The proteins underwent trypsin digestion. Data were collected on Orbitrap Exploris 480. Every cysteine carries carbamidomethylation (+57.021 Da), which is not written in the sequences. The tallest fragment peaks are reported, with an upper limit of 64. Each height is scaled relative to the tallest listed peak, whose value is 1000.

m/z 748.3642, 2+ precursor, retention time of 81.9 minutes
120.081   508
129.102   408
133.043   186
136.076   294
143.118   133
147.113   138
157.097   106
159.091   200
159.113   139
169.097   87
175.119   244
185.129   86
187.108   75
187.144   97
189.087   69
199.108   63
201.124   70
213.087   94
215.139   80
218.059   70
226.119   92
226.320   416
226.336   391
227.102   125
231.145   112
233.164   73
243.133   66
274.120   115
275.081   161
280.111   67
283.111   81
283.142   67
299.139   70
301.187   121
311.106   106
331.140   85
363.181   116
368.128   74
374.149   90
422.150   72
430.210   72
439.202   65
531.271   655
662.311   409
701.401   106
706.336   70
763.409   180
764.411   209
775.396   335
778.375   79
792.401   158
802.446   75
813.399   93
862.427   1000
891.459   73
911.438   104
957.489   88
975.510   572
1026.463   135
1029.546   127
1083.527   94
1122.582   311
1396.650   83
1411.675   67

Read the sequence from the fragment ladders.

With m/z 748.3642 and charge 2+, the precursor has a neutral mass of 1494.714 Da.

y ladder as read from the C-terminus, with water plus a proton (19.018) as the base:
y1 175.119: +156.101 = R
y ion 531.271: +356.152 = an open gap
y ion 662.311: +131.040 = M
y ion 775.396: +113.085 = L/I
y ion 862.427: +87.031 = S
y ion 975.510: +113.083 = L/I
y ion 1122.582: +147.072 = F
y ion 1396.650: +274.068 = a gap that could be C(+57.02) + N
What is left from the last y ion to MH+: 99.07 = V

Here is the b series, read from the N-terminus and starting from a proton (1.007):
b ion 157.097: +156.090 = a gap that could be R, or G + V
b ion 374.149: +217.052 = a gap that could be C(+57.02) + G

The complement of y 1396.650 lies 57.02 from b 157.097: G

Result: VG(217.052 Da)FLSLM(356.152 Da)R, incomplete where a mass is shown. L = Leu or Ile.

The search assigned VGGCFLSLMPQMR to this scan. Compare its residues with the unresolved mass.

217.052 Da is GC[Carbamidomethyl], whose residues add up to 217.052.
356.152 Da is PQM, whose residues add up to 356.152.
The peptide's calculated mass is 1494.715 Da.

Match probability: 0.99
Peak annotations: 175.12 -> y(1), 531.27 -> y(4), 662.31 -> y(5), 775.40 -> y(6), 862.43 -> y(7), 975.51 -> y(8), 1122.58 -> y(9), 1396.65 -> y(12), 157.10 -> b(2), 374.15 -> b(4), 129.10 -> a(2), 201.12 -> LS internal, 218.06 -> GC internal, 226.12 -> PQ internal, 275.08 -> GGC internal, 422.15 -> GGCF internal, 120.08 -> Imm-F, 133.04 -> Imm-C(cam)